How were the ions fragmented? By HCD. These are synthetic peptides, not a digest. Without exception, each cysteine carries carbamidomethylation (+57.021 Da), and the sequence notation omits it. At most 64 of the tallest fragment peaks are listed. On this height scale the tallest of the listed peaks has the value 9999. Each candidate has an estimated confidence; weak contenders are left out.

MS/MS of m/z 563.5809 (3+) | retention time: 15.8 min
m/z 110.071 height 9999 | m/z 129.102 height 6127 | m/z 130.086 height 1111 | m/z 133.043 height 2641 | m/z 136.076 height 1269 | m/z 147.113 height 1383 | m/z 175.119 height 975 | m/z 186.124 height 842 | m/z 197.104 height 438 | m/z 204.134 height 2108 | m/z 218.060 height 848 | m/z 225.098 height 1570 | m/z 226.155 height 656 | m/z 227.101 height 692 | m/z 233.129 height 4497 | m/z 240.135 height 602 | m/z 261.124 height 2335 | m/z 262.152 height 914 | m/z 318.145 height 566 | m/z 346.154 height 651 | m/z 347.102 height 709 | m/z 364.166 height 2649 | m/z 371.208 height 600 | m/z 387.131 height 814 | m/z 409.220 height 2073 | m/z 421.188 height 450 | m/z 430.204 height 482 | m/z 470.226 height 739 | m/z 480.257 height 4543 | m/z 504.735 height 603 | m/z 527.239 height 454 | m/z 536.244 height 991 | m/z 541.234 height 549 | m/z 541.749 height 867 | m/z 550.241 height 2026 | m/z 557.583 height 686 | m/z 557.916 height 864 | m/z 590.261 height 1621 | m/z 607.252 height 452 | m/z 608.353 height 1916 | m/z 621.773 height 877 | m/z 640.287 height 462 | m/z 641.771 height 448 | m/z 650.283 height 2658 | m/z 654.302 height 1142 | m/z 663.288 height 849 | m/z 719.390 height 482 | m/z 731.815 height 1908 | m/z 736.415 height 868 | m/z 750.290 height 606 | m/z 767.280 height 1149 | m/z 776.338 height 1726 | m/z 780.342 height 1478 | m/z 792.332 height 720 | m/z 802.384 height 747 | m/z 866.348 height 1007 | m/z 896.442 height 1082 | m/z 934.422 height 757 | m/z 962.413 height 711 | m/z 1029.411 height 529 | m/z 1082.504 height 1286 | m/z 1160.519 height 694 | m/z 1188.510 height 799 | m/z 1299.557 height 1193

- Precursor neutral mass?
  (m/z − 1.00728) × 3 = 1687.721 Da.

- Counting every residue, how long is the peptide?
  Residue count: 14.

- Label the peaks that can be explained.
  110.071 [immonium H], 129.102 [y1-H2O], 130.086 [y1-NH3], 133.043 [immonium C(cam)], 147.113 [y1], 186.124 [y2-H2O], 197.104 [a2], 204.134 [y2], 225.098 [b2], 346.154 [y3-H2O], 347.102 [int. ECG], 364.166 [y3], 387.131 [int. CPE], 430.204 [int. SGER], 470.226 [b8++], 541.234 [b9-H2O++], 550.241 [b9++], 557.583 [precursor-H2O+++], 557.916 [precursor-H2O+++ iso1], 590.261 [y5], 663.288 [b11++], 750.290 [y6], 776.338 [y13++]

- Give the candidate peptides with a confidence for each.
  HSGERPFQCPECGK, probability 99%

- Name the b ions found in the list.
  b2, b8, b9 and b11.